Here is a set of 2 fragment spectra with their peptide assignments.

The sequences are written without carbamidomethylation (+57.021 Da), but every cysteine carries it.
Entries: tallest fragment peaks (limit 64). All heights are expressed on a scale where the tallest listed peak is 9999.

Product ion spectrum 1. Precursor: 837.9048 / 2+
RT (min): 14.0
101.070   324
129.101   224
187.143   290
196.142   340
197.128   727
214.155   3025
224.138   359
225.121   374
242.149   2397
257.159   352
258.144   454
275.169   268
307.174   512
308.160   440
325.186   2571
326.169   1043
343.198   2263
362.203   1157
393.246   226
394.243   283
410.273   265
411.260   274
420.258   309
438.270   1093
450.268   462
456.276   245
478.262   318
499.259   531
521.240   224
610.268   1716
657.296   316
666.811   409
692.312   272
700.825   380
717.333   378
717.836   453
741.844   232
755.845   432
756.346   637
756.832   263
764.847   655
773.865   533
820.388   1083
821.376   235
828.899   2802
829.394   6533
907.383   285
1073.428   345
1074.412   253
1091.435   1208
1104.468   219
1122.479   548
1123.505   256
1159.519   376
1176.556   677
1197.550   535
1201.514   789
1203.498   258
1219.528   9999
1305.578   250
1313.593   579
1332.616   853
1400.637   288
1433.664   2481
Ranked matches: {"QITIPSQEQEHSQK and a sodium ion in place of a proton (+21.982 Da), position not fixed by the fragments": "90%"}
Measured neutral mass: 1673.795 Da
Fragment annotation: 1219.53 (y10), 829.39 (p-17^2+), 214.16 (a2), 828.90 (p-18^2+), 325.19 (b3-18), 1433.66 (y12), 242.15 (b2), 343.20 (b3), 610.27 (y10^2+), 362.20 (y3), 438.27 (b4-18), 326.17 (b3-17), 1332.62 (y11), 1201.51 (y10-18), 1176.56 (b10), 764.85 (b13^2+), 756.35 (b13-17^2+), 1313.59 (b11), 1122.48 (y9), 773.87 (y13^2+), 499.26 (y4), 258.14 (y2-17), 717.84 (y12^2+ 13C), 755.85 (b13-18^2+), 666.81 (y11^2+), 700.83 (b12^2+), 717.33 (y12^2+), 1159.52 (b10-17), 225.12 (b2-17), 224.14 (b2-18), 257.16 (y2-18), 101.07 (a1), 657.30 (b11^2+), 1400.64 (b12), 907.38 (y7), 692.31 (b12-17^2+), 275.17 (y2), 456.28 (b4), 129.10 (y1-18), 1104.47 (y9-18)

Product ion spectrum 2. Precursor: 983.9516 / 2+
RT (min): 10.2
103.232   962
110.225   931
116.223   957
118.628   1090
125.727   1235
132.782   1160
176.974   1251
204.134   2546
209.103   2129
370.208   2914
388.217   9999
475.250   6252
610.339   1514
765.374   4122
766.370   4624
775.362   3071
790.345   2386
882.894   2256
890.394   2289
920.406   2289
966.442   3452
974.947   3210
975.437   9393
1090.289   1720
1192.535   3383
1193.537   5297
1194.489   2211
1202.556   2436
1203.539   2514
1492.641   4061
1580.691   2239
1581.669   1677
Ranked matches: {"AHRGTQNPSQDQGN[Deamidated]SPSGK": "85%", "something unlisted": "15%"}
Elemental formula: C77H123N29O32
Matched intensity: 58%
Measured neutral mass: 1965.889 Da
Order not shown by the fragments: A1-H2, R3-N7, P8-Q10, Q12-N14, P16-S17, G18-K19
Fragment annotation: 388.22 (y4), 975.44 (p-17^2+), 475.25 (y5), 765.37 (b7), 1492.64 (b14), 1192.54 (b11), 974.95 (p-18^2+), 775.36 (y8), 370.21 (y4-18), 204.13 (y2), 790.35 (b15^2+), 890.39 (y9), 209.10 (b2)

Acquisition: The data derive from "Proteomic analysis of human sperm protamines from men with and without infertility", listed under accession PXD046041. Sample source (organism): Homo sapiens. Sample details: material: sperm; extract: acid-extracted protamines, gel bands of protamine 1 and 2. The enzyme used for digestion was trypsin. Analysis was carried out on Orbitrap Fusion Lumos.